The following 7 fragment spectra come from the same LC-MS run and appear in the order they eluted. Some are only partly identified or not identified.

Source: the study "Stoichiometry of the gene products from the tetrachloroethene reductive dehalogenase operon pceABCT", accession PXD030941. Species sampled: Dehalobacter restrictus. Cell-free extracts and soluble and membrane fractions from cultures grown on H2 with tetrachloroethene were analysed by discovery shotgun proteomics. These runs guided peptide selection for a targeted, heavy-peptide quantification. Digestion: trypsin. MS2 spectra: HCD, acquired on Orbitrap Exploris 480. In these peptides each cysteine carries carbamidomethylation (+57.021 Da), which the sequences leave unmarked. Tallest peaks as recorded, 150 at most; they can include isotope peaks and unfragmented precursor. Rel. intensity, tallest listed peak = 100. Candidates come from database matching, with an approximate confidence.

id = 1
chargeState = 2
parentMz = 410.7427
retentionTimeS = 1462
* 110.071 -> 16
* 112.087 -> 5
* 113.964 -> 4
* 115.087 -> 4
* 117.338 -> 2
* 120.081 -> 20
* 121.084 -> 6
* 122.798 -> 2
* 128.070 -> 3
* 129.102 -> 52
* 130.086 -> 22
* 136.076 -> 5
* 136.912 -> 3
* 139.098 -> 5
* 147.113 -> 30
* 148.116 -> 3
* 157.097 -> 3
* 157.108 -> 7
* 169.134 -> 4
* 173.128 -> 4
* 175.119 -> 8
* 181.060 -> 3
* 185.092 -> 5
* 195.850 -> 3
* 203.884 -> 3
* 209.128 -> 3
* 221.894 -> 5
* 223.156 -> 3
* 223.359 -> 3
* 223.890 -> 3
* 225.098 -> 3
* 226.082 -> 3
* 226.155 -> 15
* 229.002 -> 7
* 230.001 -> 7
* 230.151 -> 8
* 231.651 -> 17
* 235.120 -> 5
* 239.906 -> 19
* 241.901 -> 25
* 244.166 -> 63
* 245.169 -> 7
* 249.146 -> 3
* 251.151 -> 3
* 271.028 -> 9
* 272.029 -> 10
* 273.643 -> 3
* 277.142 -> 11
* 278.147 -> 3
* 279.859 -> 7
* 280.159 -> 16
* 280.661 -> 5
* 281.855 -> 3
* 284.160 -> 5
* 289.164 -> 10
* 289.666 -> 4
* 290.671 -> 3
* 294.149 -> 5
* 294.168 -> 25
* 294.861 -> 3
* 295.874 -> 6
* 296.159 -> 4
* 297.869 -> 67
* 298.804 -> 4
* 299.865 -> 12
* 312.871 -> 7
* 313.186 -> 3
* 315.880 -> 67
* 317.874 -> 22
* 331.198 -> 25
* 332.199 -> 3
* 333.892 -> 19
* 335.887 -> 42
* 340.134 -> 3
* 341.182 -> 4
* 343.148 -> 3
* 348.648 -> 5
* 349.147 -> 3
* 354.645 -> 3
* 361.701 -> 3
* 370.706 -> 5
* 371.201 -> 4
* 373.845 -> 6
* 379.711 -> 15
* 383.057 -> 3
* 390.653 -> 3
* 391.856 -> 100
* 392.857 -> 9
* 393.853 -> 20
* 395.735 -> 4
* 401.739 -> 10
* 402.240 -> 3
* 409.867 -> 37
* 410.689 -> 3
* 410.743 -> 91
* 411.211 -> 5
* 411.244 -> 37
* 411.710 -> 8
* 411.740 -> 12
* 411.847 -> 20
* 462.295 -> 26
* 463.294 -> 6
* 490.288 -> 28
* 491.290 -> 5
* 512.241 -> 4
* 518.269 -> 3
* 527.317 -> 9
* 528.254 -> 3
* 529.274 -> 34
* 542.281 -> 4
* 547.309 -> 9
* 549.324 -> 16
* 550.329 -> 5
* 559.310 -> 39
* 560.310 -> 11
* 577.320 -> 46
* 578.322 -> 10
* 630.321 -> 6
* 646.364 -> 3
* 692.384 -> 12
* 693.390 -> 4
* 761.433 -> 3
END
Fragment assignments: 147.11 is y1 +K; 244.17 is y2 +P; 331.20 is y3 +S; 527.32 is y5 +PV; 294.17 is b2 +RH; 490.29 is b4 +PV; 577.32 is b5 +S; 289.16 is b5++; 129.10 is y1-H2O; 130.09 is y1-NH3; 226.16 is y2-H2O; 313.19 is y3-H2O; 646.36 is y6-H2O; 277.14 is b2-NH3; 559.31 is b5-H2O; 280.16 is b5-H2O++; 462.30 is a4; 549.32 is a5; 401.74 is parent-H2O++; 410.74 is parent++; 284.16 is int(PVS); 110.07 is imm. H; 112.09 is imm. R-NH3; 148.12 is y1 iso1; 245.17 is y2 iso1; 278.15 is b2-NH3 iso1; 280.66 is b5-H2O++ iso1; 289.67 is b5++ iso1; 332.20 is y3 iso1; 402.24 is parent-H2O++ iso1; 411.24 is parent++ iso1; 463.29 is a4 iso1; 491.29 is b4 iso1; 550.33 is a5 iso1; 560.31 is b5-H2O iso1; 578.32 is b5 iso1
Putative peptide: RHPVSPK
ID confidence: 50%
Close rivals: anything else (50%)

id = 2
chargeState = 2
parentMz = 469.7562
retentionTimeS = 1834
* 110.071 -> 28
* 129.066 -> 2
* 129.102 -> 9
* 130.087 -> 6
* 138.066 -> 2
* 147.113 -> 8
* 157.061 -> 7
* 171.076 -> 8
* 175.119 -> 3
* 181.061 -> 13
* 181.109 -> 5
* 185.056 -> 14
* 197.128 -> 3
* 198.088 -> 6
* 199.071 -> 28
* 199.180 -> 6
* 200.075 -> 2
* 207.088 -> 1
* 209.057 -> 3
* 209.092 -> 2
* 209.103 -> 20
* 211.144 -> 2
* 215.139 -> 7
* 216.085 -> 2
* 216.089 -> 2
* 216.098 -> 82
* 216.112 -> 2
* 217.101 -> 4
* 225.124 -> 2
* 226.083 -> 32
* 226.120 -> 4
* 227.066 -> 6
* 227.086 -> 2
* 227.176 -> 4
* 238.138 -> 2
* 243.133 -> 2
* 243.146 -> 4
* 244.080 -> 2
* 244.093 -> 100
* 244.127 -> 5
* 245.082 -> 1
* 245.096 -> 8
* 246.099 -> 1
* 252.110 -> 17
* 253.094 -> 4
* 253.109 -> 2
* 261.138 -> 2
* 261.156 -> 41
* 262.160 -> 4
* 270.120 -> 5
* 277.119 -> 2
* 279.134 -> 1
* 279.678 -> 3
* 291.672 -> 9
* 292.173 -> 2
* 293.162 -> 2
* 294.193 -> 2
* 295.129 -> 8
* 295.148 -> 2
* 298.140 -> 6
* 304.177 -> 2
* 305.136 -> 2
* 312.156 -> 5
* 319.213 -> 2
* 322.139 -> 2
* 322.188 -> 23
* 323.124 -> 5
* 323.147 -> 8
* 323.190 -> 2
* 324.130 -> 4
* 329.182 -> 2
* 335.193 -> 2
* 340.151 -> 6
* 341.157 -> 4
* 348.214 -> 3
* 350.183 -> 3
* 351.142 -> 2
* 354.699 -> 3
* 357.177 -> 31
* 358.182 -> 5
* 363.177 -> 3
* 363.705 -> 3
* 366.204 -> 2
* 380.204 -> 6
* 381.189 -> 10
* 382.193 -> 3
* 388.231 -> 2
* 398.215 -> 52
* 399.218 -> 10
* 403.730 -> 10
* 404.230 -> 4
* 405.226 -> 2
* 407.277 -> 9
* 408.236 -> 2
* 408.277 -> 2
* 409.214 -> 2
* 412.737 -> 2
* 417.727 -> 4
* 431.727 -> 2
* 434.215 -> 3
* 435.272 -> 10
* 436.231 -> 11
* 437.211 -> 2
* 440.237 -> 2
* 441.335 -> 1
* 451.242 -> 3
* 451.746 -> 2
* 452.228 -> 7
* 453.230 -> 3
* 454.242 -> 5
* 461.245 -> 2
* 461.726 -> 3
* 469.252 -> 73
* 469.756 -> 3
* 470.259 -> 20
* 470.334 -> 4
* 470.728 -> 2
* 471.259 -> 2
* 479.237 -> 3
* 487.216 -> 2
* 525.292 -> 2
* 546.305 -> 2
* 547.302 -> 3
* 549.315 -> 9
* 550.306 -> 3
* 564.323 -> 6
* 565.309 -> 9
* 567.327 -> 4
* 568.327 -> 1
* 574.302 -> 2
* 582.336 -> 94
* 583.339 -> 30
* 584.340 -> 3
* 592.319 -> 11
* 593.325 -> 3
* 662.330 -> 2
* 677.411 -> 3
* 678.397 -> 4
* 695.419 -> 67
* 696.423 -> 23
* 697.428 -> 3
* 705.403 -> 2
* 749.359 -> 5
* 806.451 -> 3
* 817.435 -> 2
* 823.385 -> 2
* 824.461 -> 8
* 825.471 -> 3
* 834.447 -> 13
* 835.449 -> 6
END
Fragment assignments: 147.11 is y1 +K; 261.16 is y2 +N; 398.22 is y3 +H; 582.34 is y5 +IA; 291.67 is y5++; 695.42 is y6 +I; 348.21 is y6++; 824.46 is y7 +E; 412.74 is y7++; 244.09 is b2 +NE; 357.18 is b3 +I; 129.10 is y1-H2O; 130.09 is y1-NH3; 243.15 is y2-H2O; 244.13 is y2-NH3; 380.20 is y3-H2O; 381.19 is y3-NH3; 451.24 is y4-H2O; 452.23 is y4-NH3; 565.31 is y5-NH3; 678.40 is y6-NH3; 806.45 is y7-H2O; 403.73 is y7-H2O++; 226.08 is b2-H2O; 227.07 is b2-NH3; 340.15 is b3-NH3; 216.10 is a2; 329.18 is a3; 461.25 is parent-NH3++; 469.76 is parent++; 181.11 is int(AH-CO); 199.18 is int(II-CO); 209.10 is int(AH); 215.14 is int(EI-CO); 225.12 is int(EI-H2O); 227.18 is int(II); 243.13 is int(EI); 252.11 is int(HN); 322.19 is int(IAH); 323.15 is int(AHN); 435.27 is int(IIAH); 436.23 is int(IAHN); 110.07 is imm. H; 217.10 is a2 iso1; 227.09 is b2-H2O iso1; 245.10 is b2 iso1; 246.10 is b2 iso2; 262.16 is y2 iso1; 292.17 is y5++ iso1; 323.19 is int(IAH) iso1; 358.18 is b3 iso1; 382.19 is y3-NH3 iso1; 399.22 is y3 iso1; 404.23 is y7-H2O++ iso1; 453.23 is y4-NH3 iso1; 583.34 is y5 iso1; 584.34 is y5 iso2; 696.42 is y6 iso1; 697.43 is y6 iso2; 825.47 is y7 iso1
Putative peptide: NEIIAHNK
ID confidence: 90%

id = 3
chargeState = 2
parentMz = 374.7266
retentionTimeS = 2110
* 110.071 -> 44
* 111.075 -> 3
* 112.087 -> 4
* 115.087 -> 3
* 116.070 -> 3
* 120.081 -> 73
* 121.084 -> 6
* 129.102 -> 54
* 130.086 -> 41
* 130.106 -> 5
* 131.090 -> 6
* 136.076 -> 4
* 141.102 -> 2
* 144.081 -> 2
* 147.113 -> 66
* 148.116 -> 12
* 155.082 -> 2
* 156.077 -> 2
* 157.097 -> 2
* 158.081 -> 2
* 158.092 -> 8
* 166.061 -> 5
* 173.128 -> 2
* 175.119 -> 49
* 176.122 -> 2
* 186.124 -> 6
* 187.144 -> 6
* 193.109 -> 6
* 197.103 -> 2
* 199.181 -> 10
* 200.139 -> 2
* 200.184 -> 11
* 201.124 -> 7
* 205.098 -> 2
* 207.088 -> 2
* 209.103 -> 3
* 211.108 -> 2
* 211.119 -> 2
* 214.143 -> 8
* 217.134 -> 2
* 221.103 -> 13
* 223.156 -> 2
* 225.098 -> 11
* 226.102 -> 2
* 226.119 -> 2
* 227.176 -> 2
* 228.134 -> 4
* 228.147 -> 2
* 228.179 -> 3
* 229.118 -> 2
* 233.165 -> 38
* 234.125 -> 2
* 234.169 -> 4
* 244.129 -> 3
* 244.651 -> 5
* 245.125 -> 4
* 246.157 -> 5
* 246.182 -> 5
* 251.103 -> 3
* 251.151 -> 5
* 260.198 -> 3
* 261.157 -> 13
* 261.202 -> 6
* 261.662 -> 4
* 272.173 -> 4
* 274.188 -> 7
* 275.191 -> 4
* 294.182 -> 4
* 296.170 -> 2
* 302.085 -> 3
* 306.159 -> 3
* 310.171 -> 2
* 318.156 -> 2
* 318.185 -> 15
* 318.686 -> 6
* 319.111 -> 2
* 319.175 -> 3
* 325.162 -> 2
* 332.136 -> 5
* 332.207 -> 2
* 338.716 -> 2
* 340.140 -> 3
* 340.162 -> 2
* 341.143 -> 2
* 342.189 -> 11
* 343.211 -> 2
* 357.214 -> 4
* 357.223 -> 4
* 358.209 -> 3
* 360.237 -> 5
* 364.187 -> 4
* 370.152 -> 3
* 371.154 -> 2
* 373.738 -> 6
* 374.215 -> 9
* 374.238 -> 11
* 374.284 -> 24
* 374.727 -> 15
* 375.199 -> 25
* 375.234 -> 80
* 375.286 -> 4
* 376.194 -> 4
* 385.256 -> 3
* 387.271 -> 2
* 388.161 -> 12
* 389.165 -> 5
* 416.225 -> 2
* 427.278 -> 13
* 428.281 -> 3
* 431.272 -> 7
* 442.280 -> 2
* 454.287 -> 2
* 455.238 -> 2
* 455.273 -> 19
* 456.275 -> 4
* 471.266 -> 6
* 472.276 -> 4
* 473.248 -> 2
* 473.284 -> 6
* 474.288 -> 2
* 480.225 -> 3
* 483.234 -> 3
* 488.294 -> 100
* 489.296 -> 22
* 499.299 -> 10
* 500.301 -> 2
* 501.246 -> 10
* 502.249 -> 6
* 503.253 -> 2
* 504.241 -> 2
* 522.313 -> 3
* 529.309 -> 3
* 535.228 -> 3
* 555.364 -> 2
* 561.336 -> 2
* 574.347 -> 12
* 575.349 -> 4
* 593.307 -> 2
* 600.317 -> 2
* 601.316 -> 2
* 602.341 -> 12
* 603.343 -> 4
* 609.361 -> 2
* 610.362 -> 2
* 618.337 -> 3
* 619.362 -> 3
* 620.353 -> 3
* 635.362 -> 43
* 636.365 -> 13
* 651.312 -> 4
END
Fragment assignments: 175.12 is y1 +R; 360.24 is y3 +GK; 431.27 is y4 +A; 488.29 is y5 +G; 244.65 is y5++; 635.36 is y6 +F; 261.16 is b2 +LF; 318.19 is b3 +G; 158.09 is y1-NH3; 343.21 is y3-NH3; 471.27 is y5-NH3; 618.34 is y6-NH3; 233.17 is a2; 374.73 is parent++; 112.09 is imm. R-NH3; 120.08 is imm. F; 121.08 is imm. F iso1; 176.12 is y1 iso1; 234.17 is a2 iso1; 489.30 is y5 iso1; 636.37 is y6 iso1
Putative peptide: LFGAGKR
ID confidence: 65%
Close rivals: anything else (35%)

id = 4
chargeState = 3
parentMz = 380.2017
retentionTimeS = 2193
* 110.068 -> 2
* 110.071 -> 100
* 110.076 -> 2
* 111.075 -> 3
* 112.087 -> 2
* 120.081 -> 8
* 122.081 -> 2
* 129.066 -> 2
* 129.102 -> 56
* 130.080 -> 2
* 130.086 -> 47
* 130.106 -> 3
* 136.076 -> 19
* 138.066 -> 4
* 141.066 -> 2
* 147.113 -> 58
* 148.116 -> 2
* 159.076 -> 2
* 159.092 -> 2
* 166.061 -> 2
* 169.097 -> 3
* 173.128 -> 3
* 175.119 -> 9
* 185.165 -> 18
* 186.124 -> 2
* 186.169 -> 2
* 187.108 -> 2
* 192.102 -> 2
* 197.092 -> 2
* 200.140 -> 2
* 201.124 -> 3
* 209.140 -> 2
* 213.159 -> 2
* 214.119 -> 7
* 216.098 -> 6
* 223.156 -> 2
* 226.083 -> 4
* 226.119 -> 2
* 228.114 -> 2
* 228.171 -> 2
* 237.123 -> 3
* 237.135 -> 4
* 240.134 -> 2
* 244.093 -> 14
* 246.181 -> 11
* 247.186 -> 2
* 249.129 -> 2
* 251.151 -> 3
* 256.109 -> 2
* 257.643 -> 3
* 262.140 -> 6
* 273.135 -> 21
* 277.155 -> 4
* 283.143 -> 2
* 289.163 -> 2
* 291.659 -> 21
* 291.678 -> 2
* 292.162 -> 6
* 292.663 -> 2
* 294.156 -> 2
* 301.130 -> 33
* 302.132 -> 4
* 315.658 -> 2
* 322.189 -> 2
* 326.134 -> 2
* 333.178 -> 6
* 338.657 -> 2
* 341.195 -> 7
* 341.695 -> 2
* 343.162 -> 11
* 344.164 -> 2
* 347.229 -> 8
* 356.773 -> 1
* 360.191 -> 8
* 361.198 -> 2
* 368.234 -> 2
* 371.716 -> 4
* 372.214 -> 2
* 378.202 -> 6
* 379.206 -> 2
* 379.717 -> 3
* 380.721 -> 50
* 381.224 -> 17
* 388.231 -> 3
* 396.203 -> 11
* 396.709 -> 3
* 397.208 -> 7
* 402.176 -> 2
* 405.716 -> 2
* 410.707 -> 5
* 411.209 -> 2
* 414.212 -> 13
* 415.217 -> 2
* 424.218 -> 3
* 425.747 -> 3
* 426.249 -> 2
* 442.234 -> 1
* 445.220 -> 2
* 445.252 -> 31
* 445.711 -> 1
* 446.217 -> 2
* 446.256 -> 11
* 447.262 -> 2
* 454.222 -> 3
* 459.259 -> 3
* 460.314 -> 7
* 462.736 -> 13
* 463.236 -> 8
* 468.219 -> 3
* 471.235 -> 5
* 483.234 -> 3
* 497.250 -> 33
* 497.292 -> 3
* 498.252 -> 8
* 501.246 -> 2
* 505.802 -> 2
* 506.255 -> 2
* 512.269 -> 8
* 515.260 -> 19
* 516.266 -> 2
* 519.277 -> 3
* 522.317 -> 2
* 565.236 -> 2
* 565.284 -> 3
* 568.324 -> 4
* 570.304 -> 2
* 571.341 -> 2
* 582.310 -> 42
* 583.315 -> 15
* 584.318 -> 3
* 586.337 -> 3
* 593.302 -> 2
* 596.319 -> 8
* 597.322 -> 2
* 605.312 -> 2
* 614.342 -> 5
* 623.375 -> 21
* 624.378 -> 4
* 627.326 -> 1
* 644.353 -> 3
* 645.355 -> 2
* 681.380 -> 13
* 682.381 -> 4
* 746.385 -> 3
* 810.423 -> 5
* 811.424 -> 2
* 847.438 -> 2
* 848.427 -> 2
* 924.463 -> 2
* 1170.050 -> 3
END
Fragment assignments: 147.11 is y1 +K; 262.14 is y2 +D; 333.18 is y3 +A; 746.39 is y6 +YHL; 847.44 is y7 +T; 424.22 is y7++; 129.10 is y1-H2O; 130.09 is y1-NH3; 338.66 is b5-NH3++; 322.19 is int(HLA); 402.18 is int(TYH); 414.21 is int(YHL); 515.26 is int(TYHL); 110.07 is imm. H; 136.08 is imm. Y; 111.08 is imm. H iso1; 130.11 is y1-H2O iso1; 148.12 is y1 iso1; 415.22 is int(YHL) iso1; 516.27 is int(TYHL) iso1
Putative peptide: KYTYHLADK
ID confidence: 45%
Close rivals: anything else (55%)
Looks chimeric with: IVNEVHGVNR, charge 3, m/z 379.54; its peaks: 175.12 is y1; 213.16 is b2; 289.16 is y2; 388.23 is y3; 445.25 is y4; 582.31 is y5; 681.38 is y6; 810.42 is y7; 924.46 is y8

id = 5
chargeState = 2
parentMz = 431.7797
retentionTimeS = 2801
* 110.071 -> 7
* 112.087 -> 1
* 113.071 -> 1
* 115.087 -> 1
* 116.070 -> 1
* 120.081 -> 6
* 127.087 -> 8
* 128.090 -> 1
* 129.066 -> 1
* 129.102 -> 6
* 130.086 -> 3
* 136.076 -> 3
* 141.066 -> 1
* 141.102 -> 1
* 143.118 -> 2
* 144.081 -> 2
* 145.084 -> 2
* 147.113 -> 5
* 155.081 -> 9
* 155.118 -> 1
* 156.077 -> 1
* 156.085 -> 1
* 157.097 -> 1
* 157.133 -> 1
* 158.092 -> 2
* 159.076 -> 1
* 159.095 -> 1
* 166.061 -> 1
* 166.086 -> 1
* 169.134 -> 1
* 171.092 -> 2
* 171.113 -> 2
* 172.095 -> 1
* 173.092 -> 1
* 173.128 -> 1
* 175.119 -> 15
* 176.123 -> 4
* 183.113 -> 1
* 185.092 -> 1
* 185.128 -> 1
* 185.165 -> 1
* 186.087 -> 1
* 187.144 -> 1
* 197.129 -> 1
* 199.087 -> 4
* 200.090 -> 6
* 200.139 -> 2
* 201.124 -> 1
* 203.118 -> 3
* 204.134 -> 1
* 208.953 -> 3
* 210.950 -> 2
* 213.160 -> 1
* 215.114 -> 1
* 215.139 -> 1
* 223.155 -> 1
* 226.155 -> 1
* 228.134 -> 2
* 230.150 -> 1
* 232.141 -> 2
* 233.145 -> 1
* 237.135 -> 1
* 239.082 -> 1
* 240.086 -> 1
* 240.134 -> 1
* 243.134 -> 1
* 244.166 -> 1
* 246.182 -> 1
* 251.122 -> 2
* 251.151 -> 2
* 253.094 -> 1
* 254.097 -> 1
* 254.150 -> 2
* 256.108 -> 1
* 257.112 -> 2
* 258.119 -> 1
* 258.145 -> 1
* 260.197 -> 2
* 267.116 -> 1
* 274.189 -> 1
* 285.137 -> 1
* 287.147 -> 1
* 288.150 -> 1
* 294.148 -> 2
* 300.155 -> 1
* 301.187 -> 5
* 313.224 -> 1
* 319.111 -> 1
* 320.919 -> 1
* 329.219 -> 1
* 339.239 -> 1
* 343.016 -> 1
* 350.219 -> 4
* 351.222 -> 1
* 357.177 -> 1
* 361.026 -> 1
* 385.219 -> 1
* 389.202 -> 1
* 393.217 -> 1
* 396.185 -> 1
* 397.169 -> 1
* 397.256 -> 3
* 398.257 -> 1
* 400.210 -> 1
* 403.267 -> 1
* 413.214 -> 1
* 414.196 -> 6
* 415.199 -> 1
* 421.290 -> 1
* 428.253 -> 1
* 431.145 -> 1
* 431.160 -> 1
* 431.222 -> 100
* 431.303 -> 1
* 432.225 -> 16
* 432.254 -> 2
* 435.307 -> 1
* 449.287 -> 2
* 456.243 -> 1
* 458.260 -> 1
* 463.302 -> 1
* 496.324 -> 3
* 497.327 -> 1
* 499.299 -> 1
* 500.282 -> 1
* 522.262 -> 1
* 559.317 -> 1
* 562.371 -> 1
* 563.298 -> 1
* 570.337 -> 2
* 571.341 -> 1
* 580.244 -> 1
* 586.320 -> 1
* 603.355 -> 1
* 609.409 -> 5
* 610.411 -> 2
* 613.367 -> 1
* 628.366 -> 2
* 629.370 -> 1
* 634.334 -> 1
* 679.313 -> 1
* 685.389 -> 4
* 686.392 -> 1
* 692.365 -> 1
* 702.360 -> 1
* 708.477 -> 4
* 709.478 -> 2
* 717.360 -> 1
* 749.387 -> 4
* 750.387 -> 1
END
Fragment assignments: 147.11 is y1 +K; 260.20 is y2 +I; 397.26 is y3 +H; 496.32 is y4 +V; 609.41 is y5 +L; 708.48 is y6 +V; 403.27 is y7++ +P; 155.08 is b2 +GP; 254.15 is b3 +V; 603.36 is b6 +LVH; 129.10 is y1-H2O; 130.09 is y1-NH3; 127.09 is a2; 226.16 is a3; 350.22 is int(LVH); 449.29 is int(VLVH); 463.30 is int(LVHI); 110.07 is imm. H; 128.09 is a2 iso1; 156.09 is b2 iso1; 351.22 is int(LVH) iso1; 398.26 is y3 iso1; 497.33 is y4 iso1; 610.41 is y5 iso1; 709.48 is y6 iso1
Putative peptide: GPVLVHIK
ID confidence: 98%
Looks chimeric with: LGGLEVM(ox)K, charge 2, m/z 431.74; its peaks: 171.11 is b2; 228.13 is b3; 294.15 is y2; 393.22 is y3; 522.26 is y4; 692.37 is y6; 749.39 is y7

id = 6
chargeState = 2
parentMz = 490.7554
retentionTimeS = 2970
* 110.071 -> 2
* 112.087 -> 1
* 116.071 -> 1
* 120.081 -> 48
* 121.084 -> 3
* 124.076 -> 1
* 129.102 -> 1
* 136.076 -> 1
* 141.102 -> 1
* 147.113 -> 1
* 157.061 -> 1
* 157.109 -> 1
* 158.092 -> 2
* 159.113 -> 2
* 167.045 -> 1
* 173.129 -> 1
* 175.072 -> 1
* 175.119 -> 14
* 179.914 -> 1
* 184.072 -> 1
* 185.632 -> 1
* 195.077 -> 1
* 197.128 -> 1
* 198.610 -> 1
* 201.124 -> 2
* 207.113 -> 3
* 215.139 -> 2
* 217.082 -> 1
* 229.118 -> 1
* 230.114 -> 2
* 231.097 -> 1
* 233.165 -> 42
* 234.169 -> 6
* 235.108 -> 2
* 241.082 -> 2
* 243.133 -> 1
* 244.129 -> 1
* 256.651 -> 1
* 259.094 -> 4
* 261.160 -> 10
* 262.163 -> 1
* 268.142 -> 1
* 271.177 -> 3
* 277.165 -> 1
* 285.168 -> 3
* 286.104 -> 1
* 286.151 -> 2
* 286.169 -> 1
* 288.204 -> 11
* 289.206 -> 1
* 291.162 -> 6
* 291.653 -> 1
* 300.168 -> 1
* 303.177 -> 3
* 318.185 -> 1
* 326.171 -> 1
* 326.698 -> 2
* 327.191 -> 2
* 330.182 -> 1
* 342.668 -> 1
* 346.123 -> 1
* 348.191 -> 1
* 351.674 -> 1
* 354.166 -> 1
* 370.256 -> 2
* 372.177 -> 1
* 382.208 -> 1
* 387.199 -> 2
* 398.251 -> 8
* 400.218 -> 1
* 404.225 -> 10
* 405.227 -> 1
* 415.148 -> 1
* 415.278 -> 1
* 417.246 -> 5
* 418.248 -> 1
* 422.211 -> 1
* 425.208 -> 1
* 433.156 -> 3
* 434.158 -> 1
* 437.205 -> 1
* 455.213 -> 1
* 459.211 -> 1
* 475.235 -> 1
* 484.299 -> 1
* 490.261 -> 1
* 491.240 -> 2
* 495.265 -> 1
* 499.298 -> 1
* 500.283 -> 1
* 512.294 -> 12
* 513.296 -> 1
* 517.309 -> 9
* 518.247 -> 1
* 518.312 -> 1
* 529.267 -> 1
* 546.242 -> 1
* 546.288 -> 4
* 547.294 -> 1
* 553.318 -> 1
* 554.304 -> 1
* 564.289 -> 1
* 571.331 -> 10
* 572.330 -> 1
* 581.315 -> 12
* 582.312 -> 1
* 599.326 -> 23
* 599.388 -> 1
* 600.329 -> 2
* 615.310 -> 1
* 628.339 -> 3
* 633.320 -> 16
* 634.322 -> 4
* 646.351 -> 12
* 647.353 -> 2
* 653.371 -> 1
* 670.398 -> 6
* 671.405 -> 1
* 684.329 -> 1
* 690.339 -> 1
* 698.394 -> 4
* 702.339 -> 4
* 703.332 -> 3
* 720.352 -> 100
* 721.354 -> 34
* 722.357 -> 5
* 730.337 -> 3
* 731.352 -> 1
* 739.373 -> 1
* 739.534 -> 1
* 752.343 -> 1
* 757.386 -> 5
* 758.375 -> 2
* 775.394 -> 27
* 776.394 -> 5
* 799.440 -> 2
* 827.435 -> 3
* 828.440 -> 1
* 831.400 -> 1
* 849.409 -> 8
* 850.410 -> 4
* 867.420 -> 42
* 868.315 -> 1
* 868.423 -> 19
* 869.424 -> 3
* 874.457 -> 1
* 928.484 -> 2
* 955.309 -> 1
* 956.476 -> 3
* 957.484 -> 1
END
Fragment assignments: 175.12 is y1 +R; 288.20 is y2 +L; 417.25 is y3 +E; 546.29 is y4 +E; 633.32 is y5 +S; 720.35 is y6 +S; 867.42 is y7 +F; 261.16 is b2 +IF; 348.19 is b3 +S; 157.11 is y1-H2O; 158.09 is y1-NH3; 271.18 is y2-NH3; 400.22 is y3-NH3; 529.27 is y4-NH3; 615.31 is y5-H2O; 702.34 is y6-H2O; 703.33 is y6-NH3; 351.67 is y6-H2O++; 849.41 is y7-H2O; 425.21 is y7-H2O++; 330.18 is b3-H2O; 233.17 is a2; 157.06 is int(SS-H2O); 175.07 is int(SS); 207.11 is int(FS-CO); 215.14 is int(EL-CO); 217.08 is int(SE); 231.10 is int(EE-CO); 235.11 is int(FS); 241.08 is int(EE-H2O); 243.13 is int(EL); 259.09 is int(EE); 346.12 is int(SEE); 354.17 is int(EEL-H2O); 372.18 is int(EEL); 433.16 is int(SSEE); 459.21 is int(SEEL); 112.09 is imm. R-NH3; 120.08 is imm. F; 121.08 is imm. F iso1; 234.17 is a2 iso1; 262.16 is b2 iso1; 289.21 is y2 iso1; 418.25 is y3 iso1; 434.16 is int(SSEE) iso1; 547.29 is y4 iso1; 634.32 is y5 iso1; 721.35 is y6 iso1; 722.36 is y6 iso2; 850.41 is y7-H2O iso1; 868.42 is y7 iso1; 869.42 is y7 iso2
Putative peptide: IFSSEELR
ID confidence: 99%
Looks chimeric with: RAGINSVEELTQR, charge 3, m/z 491.60; its peaks: 285.17 is b3; 303.18 is y2; 398.25 is b4; 404.23 is y3; 512.29 is b5; 517.31 is y4; 599.33 is b6; 646.35 is y5; 698.39 is b7; 775.39 is y6; 827.44 is b8; 874.46 is y7; 956.48 is b9

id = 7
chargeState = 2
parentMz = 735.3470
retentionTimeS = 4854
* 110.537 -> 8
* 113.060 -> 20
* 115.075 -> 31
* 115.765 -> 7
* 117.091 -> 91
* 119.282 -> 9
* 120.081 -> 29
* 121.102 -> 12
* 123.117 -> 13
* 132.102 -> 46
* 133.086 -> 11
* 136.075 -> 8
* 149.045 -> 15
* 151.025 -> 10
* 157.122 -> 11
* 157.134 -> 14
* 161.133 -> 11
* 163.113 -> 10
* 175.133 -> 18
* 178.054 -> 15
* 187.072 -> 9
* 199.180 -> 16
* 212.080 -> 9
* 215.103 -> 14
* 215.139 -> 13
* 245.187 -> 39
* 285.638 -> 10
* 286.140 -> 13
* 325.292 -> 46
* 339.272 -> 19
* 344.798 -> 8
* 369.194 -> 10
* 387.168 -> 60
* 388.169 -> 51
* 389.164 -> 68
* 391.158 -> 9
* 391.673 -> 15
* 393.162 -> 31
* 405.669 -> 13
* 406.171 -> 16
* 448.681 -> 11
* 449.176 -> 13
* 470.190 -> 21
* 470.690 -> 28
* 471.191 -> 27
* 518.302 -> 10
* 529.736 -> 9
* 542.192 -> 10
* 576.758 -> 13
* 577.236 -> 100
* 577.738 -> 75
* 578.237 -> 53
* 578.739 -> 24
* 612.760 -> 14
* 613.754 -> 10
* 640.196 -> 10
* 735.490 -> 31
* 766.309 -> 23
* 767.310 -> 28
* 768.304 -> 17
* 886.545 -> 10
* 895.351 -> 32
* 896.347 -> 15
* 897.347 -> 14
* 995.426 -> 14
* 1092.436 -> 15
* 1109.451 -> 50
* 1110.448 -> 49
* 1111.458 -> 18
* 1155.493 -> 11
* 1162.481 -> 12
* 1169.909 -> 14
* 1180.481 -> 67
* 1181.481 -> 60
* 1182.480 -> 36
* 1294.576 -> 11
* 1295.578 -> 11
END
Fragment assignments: -
Putative peptide: unidentified